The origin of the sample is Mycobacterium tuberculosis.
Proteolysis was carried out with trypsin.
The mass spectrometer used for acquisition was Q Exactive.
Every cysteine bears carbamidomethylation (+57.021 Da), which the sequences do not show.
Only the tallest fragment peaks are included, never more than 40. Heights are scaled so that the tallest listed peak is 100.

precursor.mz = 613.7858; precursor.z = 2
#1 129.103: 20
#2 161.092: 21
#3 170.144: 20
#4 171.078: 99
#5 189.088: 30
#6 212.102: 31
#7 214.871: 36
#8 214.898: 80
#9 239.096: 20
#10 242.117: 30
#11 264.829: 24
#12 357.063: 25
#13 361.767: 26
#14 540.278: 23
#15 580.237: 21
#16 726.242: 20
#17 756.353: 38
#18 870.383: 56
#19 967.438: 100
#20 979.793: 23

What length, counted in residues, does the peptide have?
Residue count: 11.

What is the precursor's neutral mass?
1225.557 Da, i.e. (m/z − 1.00728) × 2.

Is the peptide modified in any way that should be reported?
Nope.

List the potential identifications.
TSAPNSETYTR (confident)

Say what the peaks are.
540.28 [y4]; 756.35 [y6 +SE]; 870.38 [y7 +N]; 967.44 [y8 +P]; 189.09 [b2 +TS]; 171.08 [b2-18]; 242.12 [b3-18]; 161.09 [a2]; 212.10 [int(PN)]

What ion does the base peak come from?
m/z 967.438, ion y8, the last 8 residues (PNSETYTR), charge 1+.